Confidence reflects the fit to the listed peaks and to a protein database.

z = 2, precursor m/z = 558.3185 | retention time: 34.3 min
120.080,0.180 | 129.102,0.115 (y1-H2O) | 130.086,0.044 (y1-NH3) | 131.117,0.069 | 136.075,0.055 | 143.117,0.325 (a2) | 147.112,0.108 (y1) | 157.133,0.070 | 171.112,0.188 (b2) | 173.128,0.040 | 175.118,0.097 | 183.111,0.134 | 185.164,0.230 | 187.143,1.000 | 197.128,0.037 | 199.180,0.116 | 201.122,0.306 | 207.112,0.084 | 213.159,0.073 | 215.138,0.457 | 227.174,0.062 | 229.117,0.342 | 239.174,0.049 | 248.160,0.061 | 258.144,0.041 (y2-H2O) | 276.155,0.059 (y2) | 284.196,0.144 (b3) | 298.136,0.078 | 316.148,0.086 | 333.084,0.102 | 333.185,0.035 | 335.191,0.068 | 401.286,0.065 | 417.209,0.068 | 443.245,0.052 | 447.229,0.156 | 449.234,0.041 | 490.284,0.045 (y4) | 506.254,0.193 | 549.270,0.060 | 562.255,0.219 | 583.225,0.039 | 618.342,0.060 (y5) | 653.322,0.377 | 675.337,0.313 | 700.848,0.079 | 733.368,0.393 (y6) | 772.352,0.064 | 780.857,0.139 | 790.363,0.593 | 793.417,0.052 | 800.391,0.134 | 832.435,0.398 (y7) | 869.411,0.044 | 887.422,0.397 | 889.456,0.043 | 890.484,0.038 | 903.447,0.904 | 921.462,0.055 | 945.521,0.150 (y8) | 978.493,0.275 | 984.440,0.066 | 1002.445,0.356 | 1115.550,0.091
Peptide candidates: {"GLLVDQTIEK": "very strong, 99%"}
Chemical formula: C49H86N12O17
Monoisotopic mass: 1114.6234 Da
Error: -0.8 ppm
Matched intensity: 19%
Bond coverage: 7 of 9
Protein: Numb-related protein 1 (num-1, Q9XTY6)
Position in protein: 163-172
Precursor neutral mass: 1114.622 Da
Residues the ladder does not order: G1-L2, T7-I8

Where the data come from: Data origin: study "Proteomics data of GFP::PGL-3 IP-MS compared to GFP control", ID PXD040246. Taxon: Caenorhabditis elegans. Conditions of this sample: material: embryos; treatment: heat stress (26 °C); extract: GFP-Trap immunoprecipitation. The protease used was trypsin. Mass spectrometer Orbitrap Exploris 480, fragmentation HCD.